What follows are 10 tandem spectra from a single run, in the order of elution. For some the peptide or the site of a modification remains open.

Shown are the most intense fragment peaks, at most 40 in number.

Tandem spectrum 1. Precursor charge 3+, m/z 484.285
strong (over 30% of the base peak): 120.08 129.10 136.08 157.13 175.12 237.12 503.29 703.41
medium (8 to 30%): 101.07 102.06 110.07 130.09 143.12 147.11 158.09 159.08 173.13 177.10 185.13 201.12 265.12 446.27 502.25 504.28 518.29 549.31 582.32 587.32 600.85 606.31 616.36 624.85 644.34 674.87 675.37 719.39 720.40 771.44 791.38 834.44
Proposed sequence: no reliable match

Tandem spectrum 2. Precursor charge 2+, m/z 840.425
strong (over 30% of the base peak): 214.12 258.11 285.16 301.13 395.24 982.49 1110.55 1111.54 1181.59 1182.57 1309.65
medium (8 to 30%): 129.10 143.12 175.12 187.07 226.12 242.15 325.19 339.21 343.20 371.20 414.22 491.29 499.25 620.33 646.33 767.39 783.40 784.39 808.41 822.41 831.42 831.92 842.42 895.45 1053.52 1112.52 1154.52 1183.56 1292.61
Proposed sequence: ADALQAGASQFETSAAK(+14.02) - medium; alternatively ADALQAGASQFE(+14.02)TSAAK - very low
Same sequence; the site is what is uncertain.
Interpreted peaks (top candidate): 491.29 -> y5+; 620.33 -> y6+; 767.39 -> y7+; 895.45 -> y8+; 982.49 -> y9+; 1053.52 -> y10+; 1110.55 -> y11+; 1181.59 -> y12+; 1309.65 -> y13+; 187.07 -> b2+; 258.11 -> b3+; 371.20 -> b4+; 499.25 -> b5+; 143.12 -> y1-H2O+; 1292.61 -> y13-NH3+; 646.33 -> y13-H2O++; 831.42 -> parent-H2O++; 242.15 -> int LQ; 831.92 -> parent-H2O++ isotope

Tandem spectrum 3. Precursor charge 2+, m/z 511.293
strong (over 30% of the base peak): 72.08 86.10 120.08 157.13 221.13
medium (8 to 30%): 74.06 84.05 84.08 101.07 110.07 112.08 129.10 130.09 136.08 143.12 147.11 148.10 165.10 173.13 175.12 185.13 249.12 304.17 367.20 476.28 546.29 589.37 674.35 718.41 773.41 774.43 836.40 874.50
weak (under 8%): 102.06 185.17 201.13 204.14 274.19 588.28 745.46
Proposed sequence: FK(+27.99)ELSTLR - medium; alternatively (+27.99)-FKELSTLR - very low
Same sequence; the site is what is uncertain.
Taxon: Homo sapiens
Interpreted peaks (top candidate): 175.12 -> y1+; 476.28 -> y4+; 589.37 -> y5+; 718.41 -> y6+; 874.50 -> y7+; 304.17 -> b2+; 546.29 -> b4+; 74.06 -> imm(T); 84.05 -> imm(E-H2O); 86.10 -> imm(L/I); 102.06 -> imm(E); 120.08 -> imm(F)

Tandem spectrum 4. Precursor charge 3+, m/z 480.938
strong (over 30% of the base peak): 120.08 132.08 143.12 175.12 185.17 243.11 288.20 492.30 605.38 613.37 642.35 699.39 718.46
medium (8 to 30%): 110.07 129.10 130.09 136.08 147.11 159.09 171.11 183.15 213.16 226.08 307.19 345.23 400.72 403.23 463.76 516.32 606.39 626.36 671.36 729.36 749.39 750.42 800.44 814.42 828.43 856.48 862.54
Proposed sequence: VAEK(+28.03)EGWPLDIR - fairly high
Taxon: Homo sapiens
Interpreted peaks: 175.12 -> y1+; 288.20 -> y2+; 403.23 -> y3+; 516.32 -> y4+; 613.37 -> y5+; 307.19 -> y5++; 671.36 -> y11++; 171.11 -> b2+; 642.35 -> b6+; 828.43 -> b7+; 143.12 -> a2+; 159.09 -> imm(W)

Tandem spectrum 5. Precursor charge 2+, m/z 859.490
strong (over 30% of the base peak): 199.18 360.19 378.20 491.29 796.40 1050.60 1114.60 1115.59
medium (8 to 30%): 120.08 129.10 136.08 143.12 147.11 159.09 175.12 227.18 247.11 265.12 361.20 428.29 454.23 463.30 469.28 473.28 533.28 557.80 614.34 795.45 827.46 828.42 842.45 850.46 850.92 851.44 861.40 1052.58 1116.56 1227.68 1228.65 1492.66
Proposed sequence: none found

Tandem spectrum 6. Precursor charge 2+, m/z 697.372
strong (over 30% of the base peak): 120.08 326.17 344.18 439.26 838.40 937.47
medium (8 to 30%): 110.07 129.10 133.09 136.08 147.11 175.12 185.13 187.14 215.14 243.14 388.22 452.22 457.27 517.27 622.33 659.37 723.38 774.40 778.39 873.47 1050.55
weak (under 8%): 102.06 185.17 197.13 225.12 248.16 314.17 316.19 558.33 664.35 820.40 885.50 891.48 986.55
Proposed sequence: (+27.99)-TLTIVDTGIGM(+15.99)TK - fairly high
Interpreted peaks: 147.11 -> y1+; 248.16 -> y2+; 452.22 -> y4+; 622.33 -> y6+; 723.38 -> y7+; 838.40 -> y8+; 937.47 -> y9+; 1050.55 -> y10+; 243.14 -> b2+; 344.18 -> b3+; 457.27 -> b4+; 129.10 -> y1-H2O+; 388.22 -> y4-CH4SO+; 558.33 -> y6-CH4SO+; 659.37 -> y7-CH4SO+; 774.40 -> y8-CH4SO+; 873.47 -> y9-CH4SO+; 986.55 -> y10-CH4SO+; 517.27 -> y10-NH3++; 225.12 -> b2-H2O+; 326.17 -> b3-H2O+; 439.26 -> b4-H2O+; 102.06 -> a1+; 215.14 -> a2+; 316.19 -> a3+

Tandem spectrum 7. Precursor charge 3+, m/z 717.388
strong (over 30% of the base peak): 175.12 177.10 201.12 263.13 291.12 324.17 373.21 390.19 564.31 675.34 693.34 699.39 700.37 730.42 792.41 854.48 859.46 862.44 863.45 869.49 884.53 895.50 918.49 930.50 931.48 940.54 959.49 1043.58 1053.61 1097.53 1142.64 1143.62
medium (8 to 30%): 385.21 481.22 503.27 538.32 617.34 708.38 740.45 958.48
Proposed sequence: K(+14.02)ELLELEALSM(+15.99)AVESTGTAK - very low; alternatively KELLE(+14.02)LEALSM(+15.99)AVESTGTAK - very low; alternatively KE(+14.02)LLELEALSM(+15.99)AVESTGTAK - very low
Same sequence; the site is what is uncertain.
Interpreted peaks (top candidate): 564.31 -> y6+; 693.34 -> y7+; 792.41 -> y8+; 863.45 -> y9+; 1097.53 -> y11+; 740.45 -> b6+; 869.49 -> b7+; 940.54 -> b8+; 1053.61 -> b9+; 201.12 -> y2-NH3+; 675.34 -> y7-H2O+; 931.48 -> y18-NH3++; 958.48 -> b18-NH3++

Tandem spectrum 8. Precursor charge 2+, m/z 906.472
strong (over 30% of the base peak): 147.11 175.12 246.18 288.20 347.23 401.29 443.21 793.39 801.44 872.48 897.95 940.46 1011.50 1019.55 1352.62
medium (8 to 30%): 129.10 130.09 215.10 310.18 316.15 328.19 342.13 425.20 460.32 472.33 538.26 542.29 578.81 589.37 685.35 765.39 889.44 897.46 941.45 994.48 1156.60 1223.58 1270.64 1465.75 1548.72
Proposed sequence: (+27.99)-VSLDVNHFAPDELTVK - fairly high
Taxon: Homo sapiens
Interpreted peaks: 147.11 -> y1+; 246.18 -> y2+; 347.23 -> y3+; 460.32 -> y4+; 589.37 -> y5+; 801.44 -> y7+; 872.48 -> y8+; 1019.55 -> y9+; 1156.60 -> y10+; 578.81 -> y10++; 1270.64 -> y11+; 215.10 -> b2+; 328.19 -> b3+; 443.21 -> b4+; 542.29 -> b5+; 793.39 -> b7+; 940.46 -> b8+; 1011.50 -> b9+; 1223.58 -> b11+; 1352.62 -> b12+; 129.10 -> y1-H2O+; 130.09 -> y1-NH3+; 310.18 -> b3-H2O+; 425.20 -> b4-H2O+; 994.48 -> b9-NH3+; 765.39 -> a7+; 897.46 -> parent-H2O++; 897.95 -> parent-NH3++; 316.15 -> int SLD; 342.13 -> int PDE

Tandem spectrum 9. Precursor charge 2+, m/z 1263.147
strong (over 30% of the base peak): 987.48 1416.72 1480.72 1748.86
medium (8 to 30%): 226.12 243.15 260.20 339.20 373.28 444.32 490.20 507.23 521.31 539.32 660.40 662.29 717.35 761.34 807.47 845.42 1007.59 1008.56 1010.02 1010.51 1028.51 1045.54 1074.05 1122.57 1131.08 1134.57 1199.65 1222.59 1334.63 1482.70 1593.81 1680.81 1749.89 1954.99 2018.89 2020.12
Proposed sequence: LC(+47.98)NKPIQSLPNM(+15.99)DSIFSEALLK - medium; alternatively LC(+47.98)NKPIQSLP(+15.99)NMDSIFSEALLK - very low
Same sequence; the site is what is uncertain.
Taxon: Homo sapiens
Interpreted peaks (top candidate): 260.20 -> y2+; 373.28 -> y3+; 444.32 -> y4+; 660.40 -> y6+; 807.47 -> y7+; 1007.59 -> y9+; 1480.72 -> y13+; 1593.81 -> y14+; 1010.02 -> y18++; 1131.08 -> y20++; 507.23 -> b4+; 717.35 -> b6+; 845.42 -> b7+; 1045.54 -> b9+; 1122.57 -> y20-NH3++; 490.20 -> b4-NH3+; 1028.51 -> b9-NH3+; 243.15 -> int NK; 339.20 -> int PIQ; 539.32 -> int PIQSL; 1010.51 -> y18++ isotope

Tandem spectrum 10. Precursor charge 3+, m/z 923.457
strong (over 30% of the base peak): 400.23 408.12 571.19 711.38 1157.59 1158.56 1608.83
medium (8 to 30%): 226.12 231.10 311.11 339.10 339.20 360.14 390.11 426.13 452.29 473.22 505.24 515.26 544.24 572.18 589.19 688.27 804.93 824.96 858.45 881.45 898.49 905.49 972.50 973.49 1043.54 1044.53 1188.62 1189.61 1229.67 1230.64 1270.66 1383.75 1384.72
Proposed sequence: (+27.99)-M(+15.99)YSYVTEELPQLINANFPVDPQR - fairly high
Taxon: Homo sapiens
Interpreted peaks: 400.23 -> y3+; 515.26 -> y4+; 711.38 -> y6+; 858.45 -> y7+; 972.50 -> y8+; 1043.54 -> y9+; 1157.59 -> y10+; 1270.66 -> y11+; 1383.75 -> y12+; 804.93 -> y14++; 339.10 -> b2+; 426.13 -> b3+; 589.19 -> b4+; 688.27 -> b5+; 408.12 -> b3-H2O+; 571.19 -> b4-H2O+; 311.11 -> a2+; 226.12 -> int PQ; 231.10 -> int TE; 339.20 -> int LPQ; 360.14 -> int TEE; 452.29 -> int LPQL; 473.22 -> int TEEL

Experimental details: This one is from Homo sapiens. Sample details: material: kidney biopsy, formalin-fixed paraffin-embedded; clinical group: focal segmental glomerulosclerosis (children). Proteins were proteolysed with trypsin. The spectra come from Q Exactive HF, and fragmentation was by HCD.